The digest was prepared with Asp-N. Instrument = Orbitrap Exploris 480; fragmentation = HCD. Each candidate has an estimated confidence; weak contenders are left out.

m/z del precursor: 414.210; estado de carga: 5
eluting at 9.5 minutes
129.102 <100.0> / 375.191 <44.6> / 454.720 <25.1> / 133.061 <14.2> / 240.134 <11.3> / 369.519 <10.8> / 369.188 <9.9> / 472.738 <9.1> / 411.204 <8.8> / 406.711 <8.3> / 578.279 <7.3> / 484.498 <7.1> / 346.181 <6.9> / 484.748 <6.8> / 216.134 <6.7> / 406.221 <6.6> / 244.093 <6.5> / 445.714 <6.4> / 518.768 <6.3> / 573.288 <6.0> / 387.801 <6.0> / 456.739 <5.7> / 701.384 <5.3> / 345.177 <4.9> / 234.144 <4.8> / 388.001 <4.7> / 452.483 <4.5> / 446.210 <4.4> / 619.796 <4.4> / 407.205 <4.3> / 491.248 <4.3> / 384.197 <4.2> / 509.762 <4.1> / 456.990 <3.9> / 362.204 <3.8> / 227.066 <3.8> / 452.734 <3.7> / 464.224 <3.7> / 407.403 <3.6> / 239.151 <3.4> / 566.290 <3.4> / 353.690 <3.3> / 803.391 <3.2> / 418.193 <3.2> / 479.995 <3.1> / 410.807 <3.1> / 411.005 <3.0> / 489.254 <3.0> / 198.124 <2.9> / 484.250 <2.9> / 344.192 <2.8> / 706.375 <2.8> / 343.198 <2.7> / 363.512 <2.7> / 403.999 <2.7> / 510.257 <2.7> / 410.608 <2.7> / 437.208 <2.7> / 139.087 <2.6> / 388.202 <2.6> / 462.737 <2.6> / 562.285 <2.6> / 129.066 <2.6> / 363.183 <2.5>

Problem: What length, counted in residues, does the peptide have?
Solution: The peptide is 18 residues long.

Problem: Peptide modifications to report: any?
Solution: No modifications to list.

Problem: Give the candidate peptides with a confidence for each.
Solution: DQKTEKVDSKSDKSEQKS, 0.99

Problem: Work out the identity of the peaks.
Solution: 375.191: y10^3+ | 454.720: y8^2+ | 472.738: b8^2+ | 411.204: y7^2+ | 406.711: b7-NH3^2+ | 578.279: y5 | 346.181: y9^3+ | 216.134: y2-H2O | 406.221: b7-H2O^2+ | 244.093: b2 | 445.714: y8-H2O^2+ | 518.768: y9^2+ | 345.177: y3-NH3 | 234.144: y2 | 446.210: y8-NH3^2+ | 619.796: y11^2+ | 491.248: y4 | 509.762: y9-H2O^2+ | 362.204: y3 | 227.066: b2-NH3 | 464.224: b8-NH3^2+ | 353.690: y6^2+ | 803.391: y7-H2O | 418.193: internal-DSKS | 410.807: precursor-NH3^5+ | 411.005: precursor-NH3^5+ isotope | 489.254: y13^3+ | 344.192: a3 | 706.375: y6 | 343.198: internal-KVD | 510.257: y9-NH3^2+ | 410.608: precursor-H2O^5+ | 562.285: y10^2+

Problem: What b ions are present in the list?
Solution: b2 and b8.

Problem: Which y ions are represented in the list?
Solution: y2, y3, y4, y5, y6, y7, y8, y9, y10, y11 and y13.